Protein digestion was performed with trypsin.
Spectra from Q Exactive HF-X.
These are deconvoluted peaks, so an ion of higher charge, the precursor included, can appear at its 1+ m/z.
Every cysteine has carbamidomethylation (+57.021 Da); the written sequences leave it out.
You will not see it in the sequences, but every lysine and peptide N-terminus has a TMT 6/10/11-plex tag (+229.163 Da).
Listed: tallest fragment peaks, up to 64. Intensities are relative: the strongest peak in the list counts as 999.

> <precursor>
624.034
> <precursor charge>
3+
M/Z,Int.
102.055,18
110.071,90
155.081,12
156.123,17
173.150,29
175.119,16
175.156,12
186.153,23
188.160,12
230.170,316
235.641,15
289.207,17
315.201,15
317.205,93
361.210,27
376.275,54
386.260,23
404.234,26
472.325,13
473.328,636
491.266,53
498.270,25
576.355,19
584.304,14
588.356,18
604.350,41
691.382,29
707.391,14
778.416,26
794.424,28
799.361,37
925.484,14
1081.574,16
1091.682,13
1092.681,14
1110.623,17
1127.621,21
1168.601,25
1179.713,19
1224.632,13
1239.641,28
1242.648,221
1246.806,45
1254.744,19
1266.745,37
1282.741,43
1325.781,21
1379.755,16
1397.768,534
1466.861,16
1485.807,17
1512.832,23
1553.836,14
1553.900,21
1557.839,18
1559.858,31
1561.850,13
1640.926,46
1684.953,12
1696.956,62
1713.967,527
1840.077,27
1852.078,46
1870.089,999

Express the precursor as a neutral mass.
1869.080 Da, obtained as 3 × (m/z − 1.00728).

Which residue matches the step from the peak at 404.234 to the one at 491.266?
Difference 87.032, in line with serine (S) (residue mass 87.032).

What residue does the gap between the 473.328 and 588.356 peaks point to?
Gap of 115.028 observed, consistent with residue mass 115.027 for aspartate (D).

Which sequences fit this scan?
- SSSISSFKDPK, 0.99

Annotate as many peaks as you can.
m/z 376.275: y1
m/z 473.328: y2
m/z 588.356: y3
m/z 1092.681: y5
m/z 1179.713: y6
m/z 1266.745: y7
m/z 1466.861: y9
m/z 1553.900: y10
m/z 317.205: b1
m/z 404.234: b2
m/z 491.266: b3
m/z 604.350: b4
m/z 691.382: b5
m/z 778.416: b6
m/z 925.484: b7
m/z 1282.741: b8
m/z 1397.768: b9
m/z 1379.755: b9-H2O
m/z 289.207: a1
m/z 576.355: a4
m/z 1254.744: a8
m/z 1870.089: p
m/z 707.391: SFKD internal
m/z 230.170: cleaved tag

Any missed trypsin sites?
It contains 1, located after K8.